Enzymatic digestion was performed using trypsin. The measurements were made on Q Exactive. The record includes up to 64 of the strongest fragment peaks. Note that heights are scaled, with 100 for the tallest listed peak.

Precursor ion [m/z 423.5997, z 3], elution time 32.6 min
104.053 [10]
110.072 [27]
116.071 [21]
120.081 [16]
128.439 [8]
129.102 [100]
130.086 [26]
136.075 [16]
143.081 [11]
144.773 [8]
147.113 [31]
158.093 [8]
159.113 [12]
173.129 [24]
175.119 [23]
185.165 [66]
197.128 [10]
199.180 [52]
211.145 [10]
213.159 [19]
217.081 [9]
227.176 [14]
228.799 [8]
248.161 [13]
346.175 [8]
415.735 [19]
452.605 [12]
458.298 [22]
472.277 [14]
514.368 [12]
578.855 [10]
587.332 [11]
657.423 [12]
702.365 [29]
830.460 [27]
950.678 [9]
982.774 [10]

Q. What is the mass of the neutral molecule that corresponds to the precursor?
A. A neutral mass of 1267.777 Da follows from (m/z − 1.00728) × 3.

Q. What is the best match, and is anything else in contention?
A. ILVIKDEPLTK, probability 99%

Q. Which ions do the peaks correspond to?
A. 116.07 [y2-NH3 2+], 129.10 [y1-H2O], 130.09 [y1-NH3], 147.11 [y1], 199.18 [a2], 227.18 [b2], 248.16 [y2], 415.74 [y7 2+], 458.30 [y4], 472.28 [y8 2+], 702.37 [y6], 830.46 [y7]

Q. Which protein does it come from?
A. 10 kDa heat shock protein, mitochondrial (LOC103505344, A0A1S4E6N7), residues 23 to 33; the same sequence is also encoded elsewhere (other genes: 1).